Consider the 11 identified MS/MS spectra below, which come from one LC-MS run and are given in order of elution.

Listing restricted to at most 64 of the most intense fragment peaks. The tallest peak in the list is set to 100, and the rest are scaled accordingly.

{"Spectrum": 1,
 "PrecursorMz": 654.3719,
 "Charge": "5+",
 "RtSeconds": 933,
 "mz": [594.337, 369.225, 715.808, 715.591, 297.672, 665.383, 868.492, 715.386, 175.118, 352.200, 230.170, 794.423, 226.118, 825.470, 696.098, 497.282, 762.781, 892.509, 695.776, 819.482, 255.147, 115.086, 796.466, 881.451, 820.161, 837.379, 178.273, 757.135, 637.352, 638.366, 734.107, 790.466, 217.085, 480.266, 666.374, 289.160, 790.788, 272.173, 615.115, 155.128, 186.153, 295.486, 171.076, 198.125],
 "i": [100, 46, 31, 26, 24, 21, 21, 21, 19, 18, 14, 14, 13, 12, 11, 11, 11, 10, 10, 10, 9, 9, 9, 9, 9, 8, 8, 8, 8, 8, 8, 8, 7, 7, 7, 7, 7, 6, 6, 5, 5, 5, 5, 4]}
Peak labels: y1 +R at 175.118 | y2 +P at 272.173 | y3 +P at 369.225 | y4 +Q at 497.282 | y5 +P at 594.337 | y5++ at 297.672 | y6 +A at 665.383 | y7 +E at 794.423 | y8 +S at 881.451 | b14+++ at 762.781 | b15+++ +T at 796.466 | b16+++ +S at 825.470 | b17+++ +E at 868.492 | y2-NH3 at 255.147 | y3-NH3 at 352.200 | y4-NH3 at 480.266 | y5-NH3++ at 289.160 | internal-PQ-CO at 198.125 | internal-PQ at 226.118 | intact tag at 230.170
Proposed peptide: (tmt)-K(tmt)NK(tmt)QK(tmt)TPGNGDGGSTSEAPQPPR (probable, 90%)
Formula: C128[13C]16H239N37[15N]4O44; Mass error: +2.7 ppm; Cleavages seen: 9 of 22; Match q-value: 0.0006; Taxon: Homo sapiens

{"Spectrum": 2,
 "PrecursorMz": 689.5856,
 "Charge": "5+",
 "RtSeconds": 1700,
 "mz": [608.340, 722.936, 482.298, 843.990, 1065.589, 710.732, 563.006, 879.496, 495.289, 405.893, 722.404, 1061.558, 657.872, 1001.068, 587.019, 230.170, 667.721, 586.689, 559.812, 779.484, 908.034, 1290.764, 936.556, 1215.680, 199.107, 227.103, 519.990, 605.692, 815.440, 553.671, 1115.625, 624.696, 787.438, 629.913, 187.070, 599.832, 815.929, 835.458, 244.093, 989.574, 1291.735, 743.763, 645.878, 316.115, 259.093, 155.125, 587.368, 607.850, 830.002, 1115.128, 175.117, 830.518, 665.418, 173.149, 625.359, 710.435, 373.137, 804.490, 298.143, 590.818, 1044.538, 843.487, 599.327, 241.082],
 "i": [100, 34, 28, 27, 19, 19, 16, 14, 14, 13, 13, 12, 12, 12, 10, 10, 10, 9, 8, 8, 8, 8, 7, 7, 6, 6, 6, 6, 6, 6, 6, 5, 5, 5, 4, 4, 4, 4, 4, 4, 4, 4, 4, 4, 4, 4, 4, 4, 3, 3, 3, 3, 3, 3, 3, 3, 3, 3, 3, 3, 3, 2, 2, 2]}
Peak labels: y1 +R at 175.117 | y6 at 804.490 | y8 +AN at 989.574 | y8++ at 495.289 | y9++ +E at 559.812 | y10 +P at 1215.680 | y10++ at 608.340 | y10+++ at 405.893 | y11++ +V at 657.872 | y12++ +E at 722.404 | b5++ at 629.913 | b6++ +A at 665.418 | b7++ +D at 722.936 | b7+++ at 482.298 | b8++ +L at 779.484 | b8+++ at 519.990 | b9++ +E at 843.990 | b9+++ at 563.006 | b10+++ +A at 586.689 | b11++ +G at 908.034 | b11+++ at 605.692 | b12++ +G at 936.556 | b12+++ at 624.696 | b13++ +E at 1001.068 | b13+++ at 667.721 | b14++ +E at 1065.589 | b14+++ at 710.732 | b15++ +V at 1115.128 | b15+++ at 743.763 | y10-H2O++ at 599.327 | y10-NH3++ at 599.832 | internal-AD at 187.070 | internal-PE-CO at 199.107 | internal-PE at 227.103 | internal-EE-H2O at 241.082 | internal-GGE at 244.093 | internal-EE at 259.093 | internal-PEA at 298.143 | internal-EAD at 316.115 | internal-GGEE at 373.137 | intact tag at 230.170 | b10+++ isotope at 587.019 | b15++ isotope at 1115.625
Proposed peptide: (tmt)-K(tmt)K(tmt)GQEADLEAGGEEVPEANGSAGK(tmt)R (confident, 99%)
Formula: C135[13C]16H251N37[15N]4O49; Mass error: +2.6 ppm; Cleavages seen: 15 of 24; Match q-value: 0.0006; Taxon: Homo sapiens

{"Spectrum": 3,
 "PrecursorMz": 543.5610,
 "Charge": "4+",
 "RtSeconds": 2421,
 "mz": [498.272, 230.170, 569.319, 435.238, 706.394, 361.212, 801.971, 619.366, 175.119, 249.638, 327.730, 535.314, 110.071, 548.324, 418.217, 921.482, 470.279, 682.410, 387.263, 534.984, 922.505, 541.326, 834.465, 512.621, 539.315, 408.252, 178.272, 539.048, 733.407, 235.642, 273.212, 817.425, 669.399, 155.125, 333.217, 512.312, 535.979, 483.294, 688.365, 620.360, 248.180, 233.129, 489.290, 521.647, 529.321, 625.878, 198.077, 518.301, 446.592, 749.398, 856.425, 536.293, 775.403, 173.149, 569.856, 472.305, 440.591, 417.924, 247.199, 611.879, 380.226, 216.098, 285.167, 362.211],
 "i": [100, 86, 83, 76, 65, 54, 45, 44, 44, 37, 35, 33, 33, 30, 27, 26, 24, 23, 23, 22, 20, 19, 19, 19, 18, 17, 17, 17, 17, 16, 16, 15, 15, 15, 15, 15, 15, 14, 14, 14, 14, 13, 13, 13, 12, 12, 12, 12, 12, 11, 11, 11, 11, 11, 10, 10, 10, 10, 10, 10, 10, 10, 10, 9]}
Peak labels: y1 +R at 175.119 | y3 +PY at 435.238 | y4 +L at 548.324 | y5 +A at 619.366 | y6 +S at 706.394 | y7 +Q at 834.465 | y8 +S at 921.482 | y13++ at 801.971 | y13+++ at 534.984 | b1 +(tmt)-M at 361.212 | b2 +H at 498.272 | b2++ at 249.638 | b3 +A at 569.319 | b8++ at 625.878 | b9++ +S at 669.399 | b9+++ at 446.592 | b10++ +Q at 733.407 | b10+++ at 489.290 | b11+++ +S at 518.301 | y3-NH3 at 418.217 | y6-H2O at 688.365 | y7-NH3 at 817.425 | a1 at 333.217 | a2 at 470.279 | a3 at 541.326 | prec-H2O++++ at 539.048 | prec-NH3++++ at 539.315 | internal-SQ at 216.098 | immonium H at 110.071 | intact tag at 230.170 | y13+++ isotope at 535.314
Proposed peptide: (tmt)-MHAPGK(tmt)GLSQSALPYR (confident, 99%)
Formula: C91[13C]8H161N25[15N]2O25S; Mass error: +2.9 ppm; Cleavages seen: 10 of 15; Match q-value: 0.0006

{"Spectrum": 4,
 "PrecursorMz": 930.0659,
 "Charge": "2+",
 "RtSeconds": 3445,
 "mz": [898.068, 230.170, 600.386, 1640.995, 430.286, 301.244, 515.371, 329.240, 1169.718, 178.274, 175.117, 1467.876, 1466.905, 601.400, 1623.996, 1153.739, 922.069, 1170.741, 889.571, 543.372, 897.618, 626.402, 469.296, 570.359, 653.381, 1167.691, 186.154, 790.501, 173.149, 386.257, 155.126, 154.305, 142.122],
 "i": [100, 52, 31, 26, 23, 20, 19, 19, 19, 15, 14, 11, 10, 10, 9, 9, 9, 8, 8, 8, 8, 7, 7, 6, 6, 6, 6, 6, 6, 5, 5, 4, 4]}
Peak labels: y1 +R at 175.117 | y5 at 600.386 | y8 +PK(tmt)D at 1169.718 | b1 +(tmt)-V at 329.240 | b2 +T at 430.286 | b3 +I at 543.372 | a1 at 301.244 | a3 at 515.371 | prec-CH4SO++ at 898.068 | intact tag at 230.170
Proposed peptide: (tmt)-VTIM(ox)PK(tmt)DIQLAR (confident, 99%)
Formula: C77[13C]8H149N19[15N]2O22S; Mass error: +3.0 ppm; Cleavages seen: 6 of 11; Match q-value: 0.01

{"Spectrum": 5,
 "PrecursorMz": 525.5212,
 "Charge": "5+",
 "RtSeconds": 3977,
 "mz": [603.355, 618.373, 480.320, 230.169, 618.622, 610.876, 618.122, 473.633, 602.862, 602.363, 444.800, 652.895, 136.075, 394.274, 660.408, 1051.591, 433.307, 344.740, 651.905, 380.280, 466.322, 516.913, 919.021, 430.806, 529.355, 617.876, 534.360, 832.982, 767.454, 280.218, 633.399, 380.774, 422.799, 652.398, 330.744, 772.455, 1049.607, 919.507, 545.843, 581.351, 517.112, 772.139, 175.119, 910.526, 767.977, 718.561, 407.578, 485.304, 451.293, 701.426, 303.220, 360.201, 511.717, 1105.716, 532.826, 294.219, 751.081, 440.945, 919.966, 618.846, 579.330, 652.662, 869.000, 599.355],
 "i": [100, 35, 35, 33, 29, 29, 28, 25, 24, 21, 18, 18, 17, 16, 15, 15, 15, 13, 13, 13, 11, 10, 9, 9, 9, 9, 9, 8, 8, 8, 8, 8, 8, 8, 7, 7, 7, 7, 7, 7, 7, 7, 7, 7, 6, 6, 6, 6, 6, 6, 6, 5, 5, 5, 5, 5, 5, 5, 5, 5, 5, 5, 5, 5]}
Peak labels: y1 +R at 175.119 | y3 +QG at 360.201 | y8++ at 610.876 | y8+++ at 407.578 | y9++ +V at 660.408 | y10+++ +V at 473.633 | y11++ +D at 767.454 | y12++ +M at 832.982 | y13+++ +A at 579.330 | y14++ +T at 919.021 | b1++ +(tmt)-K(tmt) at 294.219 | b2++ +T at 344.740 | b3++ +V at 394.274 | b4++ +T at 444.800 | b5++ +A at 480.320 | b6++ +M at 545.843 | b7++ +D at 603.355 | b8++ +V at 652.895 | y6-NH3++ at 485.304 | y8-NH3++ at 602.363 | y9-NH3++ at 651.905 | y10-NH3++ at 701.426 | immonium Y at 136.075 | intact tag at 230.169 | y8-NH3++ isotope at 602.862
Proposed peptide: (tmt)-K(tmt)TVTAMDVVYALK(tmt)RQGR (confident, 99%)
Formula: C108[13C]12H206N29[15N]3O30S; Mass error: +3.2 ppm; Cleavages seen: 11 of 16; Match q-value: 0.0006; Taxon: Homo sapiens

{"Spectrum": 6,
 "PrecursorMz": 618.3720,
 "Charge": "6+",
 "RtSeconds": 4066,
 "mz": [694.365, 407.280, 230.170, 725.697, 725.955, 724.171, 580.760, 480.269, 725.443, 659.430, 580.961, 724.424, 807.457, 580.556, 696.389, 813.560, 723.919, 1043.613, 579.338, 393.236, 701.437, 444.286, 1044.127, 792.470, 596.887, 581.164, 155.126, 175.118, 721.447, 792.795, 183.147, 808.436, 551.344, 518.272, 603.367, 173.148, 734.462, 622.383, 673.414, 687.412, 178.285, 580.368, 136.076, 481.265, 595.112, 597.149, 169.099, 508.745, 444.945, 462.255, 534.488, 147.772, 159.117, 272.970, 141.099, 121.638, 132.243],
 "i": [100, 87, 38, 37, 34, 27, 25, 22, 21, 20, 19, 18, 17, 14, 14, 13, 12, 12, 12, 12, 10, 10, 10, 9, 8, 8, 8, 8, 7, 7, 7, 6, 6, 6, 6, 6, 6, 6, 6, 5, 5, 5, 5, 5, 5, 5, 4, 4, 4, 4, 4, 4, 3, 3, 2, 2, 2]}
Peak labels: y1 +R at 175.118 | y5 at 813.560 | y5++ at 407.280 | b1 +(tmt)-Y at 393.236 | b2 +S at 480.269 | b3 +V at 579.338 | b4 +D at 694.365 | b5 +I at 807.457 | b15+++ at 792.470 | b2-H2O at 462.255 | a3 at 551.344 | internal-DVFR at 518.272 | internal-DK(tmt)TV at 673.414 | immonium Y at 136.076 | intact tag at 230.170
Proposed peptide: (tmt)-YSVDIPLDK(tmt)TVVNK(tmt)DVFRDPALK(tmt)R (probable, 90%)
Formula: C158[13C]16H286N38[15N]4O45; Mass error: +2.2 ppm; Cleavages seen: 8 of 23; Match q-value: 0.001

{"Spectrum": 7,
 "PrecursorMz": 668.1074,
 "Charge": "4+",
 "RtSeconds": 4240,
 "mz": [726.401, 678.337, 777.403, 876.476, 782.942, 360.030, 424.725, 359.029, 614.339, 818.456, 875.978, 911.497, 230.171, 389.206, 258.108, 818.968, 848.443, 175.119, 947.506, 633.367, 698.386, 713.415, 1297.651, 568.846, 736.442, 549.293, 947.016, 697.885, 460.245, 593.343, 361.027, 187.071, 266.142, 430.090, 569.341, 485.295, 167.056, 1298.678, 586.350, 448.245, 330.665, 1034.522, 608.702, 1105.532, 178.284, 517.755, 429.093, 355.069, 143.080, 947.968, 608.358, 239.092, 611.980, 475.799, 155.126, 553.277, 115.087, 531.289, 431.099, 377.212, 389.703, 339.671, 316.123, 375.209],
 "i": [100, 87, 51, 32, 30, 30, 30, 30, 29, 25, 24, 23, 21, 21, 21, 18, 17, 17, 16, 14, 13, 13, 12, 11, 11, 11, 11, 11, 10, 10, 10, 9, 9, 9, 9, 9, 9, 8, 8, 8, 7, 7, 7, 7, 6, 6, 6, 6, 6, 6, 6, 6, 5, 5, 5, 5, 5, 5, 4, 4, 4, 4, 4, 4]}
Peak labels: y1 +R at 175.119 | y5 at 593.343 | y6++ +K(tmt) at 475.799 | y7++ +W at 568.846 | y8++ +E at 633.367 | y9++ +E at 697.885 | y10++ +G at 726.401 | y11++ +L at 782.942 | y12++ +A at 818.456 | y13++ +D at 875.978 | y14++ +A at 911.497 | y15++ +A at 947.016 | b1 +(tmt)-M(ox) at 377.212 | b2 +A at 448.245 | b3 +T at 549.293 | b4 +E at 678.337 | b5 +V at 777.403 | b6 +A at 848.443 | b8 +AD at 1034.522 | b9 +A at 1105.532 | b3-CH4SO at 485.295 | b3-H2O at 531.289 | b4-CH4SO at 614.339 | internal-AD at 187.071 | internal-AAD at 258.108 | intact tag at 230.171 | y9++ isotope at 698.386 | y13++ isotope at 876.476
Proposed peptide: (tmt)-M(ox)ATEVAADALGEEWK(tmt)GYVVR (confident, 99%)
Formula: C113[13C]8H191N27[15N]2O36S; Mass error: +2.6 ppm; Cleavages seen: 16 of 19; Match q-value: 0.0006

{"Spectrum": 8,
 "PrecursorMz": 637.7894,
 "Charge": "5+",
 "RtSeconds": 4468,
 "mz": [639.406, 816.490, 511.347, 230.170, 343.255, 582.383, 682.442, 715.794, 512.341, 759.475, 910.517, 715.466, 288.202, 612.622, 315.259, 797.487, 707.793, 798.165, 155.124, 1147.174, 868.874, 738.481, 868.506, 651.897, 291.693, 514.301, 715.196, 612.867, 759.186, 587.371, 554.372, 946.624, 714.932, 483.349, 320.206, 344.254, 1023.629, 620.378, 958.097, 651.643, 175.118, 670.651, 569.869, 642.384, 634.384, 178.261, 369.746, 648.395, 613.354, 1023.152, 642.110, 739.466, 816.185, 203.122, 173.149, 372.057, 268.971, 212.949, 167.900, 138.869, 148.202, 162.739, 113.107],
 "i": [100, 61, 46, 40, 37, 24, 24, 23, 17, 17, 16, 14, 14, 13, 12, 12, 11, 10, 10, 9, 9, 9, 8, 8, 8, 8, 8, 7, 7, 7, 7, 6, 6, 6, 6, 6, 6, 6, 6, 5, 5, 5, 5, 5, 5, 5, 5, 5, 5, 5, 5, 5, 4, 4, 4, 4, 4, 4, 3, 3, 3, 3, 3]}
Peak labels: y1 +R at 175.118 | y2 +L at 288.202 | y4 +PE at 514.301 | y12++ at 1023.152 | y12+++ at 682.442 | y13+++ +V at 715.466 | y15+++ +DM at 797.487 | y16+++ +G at 816.490 | y18+++ +GV at 868.506 | b1 +(tmt)-L at 343.255 | b3 +PA at 511.347 | b4 +A at 582.383 | b5 +G at 639.406 | b6 +V at 738.481 | b8 +GD at 910.517 | a1 at 315.259 | a3 at 483.349 | prec-NH3^5 at 634.384 | internal-GK(tmt)P at 512.341 | intact tag at 230.170 | y13+++ isotope at 715.794
Proposed peptide: (tmt)-LPAAGVGDMVMATVK(tmt)K(tmt)GK(tmt)PELR (confident, 99%)
Formula: C131[13C]16H254N32[15N]4O36S2; Mass error: +3.0 ppm; Cleavages seen: 12 of 21; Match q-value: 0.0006

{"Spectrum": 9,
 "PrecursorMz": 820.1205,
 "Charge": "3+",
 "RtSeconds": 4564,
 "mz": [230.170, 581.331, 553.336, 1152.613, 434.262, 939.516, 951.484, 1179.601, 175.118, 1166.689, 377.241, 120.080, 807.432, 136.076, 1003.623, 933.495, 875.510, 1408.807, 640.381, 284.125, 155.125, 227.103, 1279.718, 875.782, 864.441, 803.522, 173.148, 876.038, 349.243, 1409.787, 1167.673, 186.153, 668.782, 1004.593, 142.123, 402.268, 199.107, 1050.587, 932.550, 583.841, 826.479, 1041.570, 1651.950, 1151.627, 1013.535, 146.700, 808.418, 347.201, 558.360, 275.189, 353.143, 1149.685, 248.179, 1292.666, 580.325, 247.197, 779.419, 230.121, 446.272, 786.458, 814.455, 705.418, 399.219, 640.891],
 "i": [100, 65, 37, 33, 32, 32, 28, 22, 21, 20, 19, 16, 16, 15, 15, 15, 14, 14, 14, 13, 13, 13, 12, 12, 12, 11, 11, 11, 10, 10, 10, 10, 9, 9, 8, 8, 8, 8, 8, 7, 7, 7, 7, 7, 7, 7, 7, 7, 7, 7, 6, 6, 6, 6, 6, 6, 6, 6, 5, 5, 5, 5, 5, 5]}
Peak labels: y1 +R at 175.118 | y3 +AT at 347.201 | y4 +V at 446.272 | y5 +K(tmt) at 803.522 | y5++ at 402.268 | y7 +AE at 1003.623 | y8 +Y at 1166.689 | y8++ at 583.841 | y9++ +L at 640.381 | y10 +E at 1408.807 | y13 +GSV at 1651.950 | y13++ at 826.479 | y15++ +PE at 939.516 | y17++ +GF at 1041.570 | b1 +(tmt)-F at 377.241 | b2 +G at 434.262 | b3 +F at 581.331 | b5 +PE at 807.432 | b6 +G at 864.441 | b7 +S at 951.484 | b9 +VE at 1179.601 | b10 +L at 1292.666 | a1 at 349.243 | a3 at 553.336 | prec-NH3+++ at 814.455 | internal-PE-CO at 199.107 | internal-PE at 227.103 | internal-PEG at 284.125 | immonium F at 120.080 | immonium Y at 136.076 | intact tag at 230.170
Proposed peptide: (tmt)-FGFPEGSVELYAEK(tmt)VATR (confident, 99%)
Formula: C108[13C]8H178N24[15N]2O32; Mass error: +3.5 ppm; Cleavages seen: 14 of 17; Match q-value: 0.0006

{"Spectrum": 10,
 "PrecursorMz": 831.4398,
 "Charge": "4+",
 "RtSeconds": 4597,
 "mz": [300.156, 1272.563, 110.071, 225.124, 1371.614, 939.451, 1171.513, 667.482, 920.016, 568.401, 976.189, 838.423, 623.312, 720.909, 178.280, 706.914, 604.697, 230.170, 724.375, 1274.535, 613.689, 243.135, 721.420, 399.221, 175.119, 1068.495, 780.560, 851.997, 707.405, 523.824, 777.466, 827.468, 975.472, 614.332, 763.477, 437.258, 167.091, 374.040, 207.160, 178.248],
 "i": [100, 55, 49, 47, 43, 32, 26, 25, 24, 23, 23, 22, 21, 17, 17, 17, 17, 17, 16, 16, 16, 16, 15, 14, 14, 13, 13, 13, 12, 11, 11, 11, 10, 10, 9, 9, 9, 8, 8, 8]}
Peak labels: y1 +R at 175.119 | y3 +VY at 437.258 | y5 +GE at 623.312 | y6 +T at 724.375 | y8 +TN at 939.451 | y9 +E at 1068.495 | y10 +C at 1171.513 | y11 +T at 1272.563 | y12 +V at 1371.614 | b2 +[+42.0106]-SI at 243.135 | b3 +G at 300.156 | b4 +V at 399.221 | b15++ at 920.016 | b15+++ at 613.689 | b2-H2O at 225.124 | internal-PIK[+229.1629] at 568.401 | internal-PIK[+229.1629]VL at 780.560 | immonium H at 110.071 | intact tag at 230.170
Proposed peptide: [+42.0106]-SIGVPIK[+229.1629]VLHEAEGHIVTCETNTGEVYR (probable, 90%)

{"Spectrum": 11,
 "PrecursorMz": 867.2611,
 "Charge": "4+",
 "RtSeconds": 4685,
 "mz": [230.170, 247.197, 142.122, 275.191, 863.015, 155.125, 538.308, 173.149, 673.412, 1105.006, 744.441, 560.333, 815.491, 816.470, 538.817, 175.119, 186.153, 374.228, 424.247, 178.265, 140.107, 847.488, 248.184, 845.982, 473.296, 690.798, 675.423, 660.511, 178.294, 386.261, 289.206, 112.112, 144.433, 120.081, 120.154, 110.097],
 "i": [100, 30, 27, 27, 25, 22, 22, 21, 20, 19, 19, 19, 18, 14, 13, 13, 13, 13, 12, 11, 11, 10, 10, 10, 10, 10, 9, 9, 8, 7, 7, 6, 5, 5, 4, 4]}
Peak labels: y1 +R at 175.119 | y5 at 847.488 | y5++ at 424.247 | y7++ +VE at 538.308 | b2 +(tmt)-SG at 374.228 | b3 +V at 473.296 | b4 +S at 560.333 | b5 +L at 673.412 | b6 +A at 744.441 | b7 +A at 815.491 | a1 at 289.206 | prec-NH3++++ at 863.015 | intact tag at 230.170
Proposed peptide: (tmt)-SGVSLAALK(tmt)K(tmt)SLAAAGYDVEK(tmt)NNSR (probable, 90%)
Formula: C141[13C]16H265N37[15N]4O45; Mass error: +0.8 ppm; Cleavages seen: 9 of 24; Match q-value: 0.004; Taxon: Rattus norvegicus

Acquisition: Organisms in this study: Homo sapiens and Rattus norvegicus. Cleavage enzyme: Arg-C. Spectra from Orbitrap Fusion Lumos, fragmentation method HCD.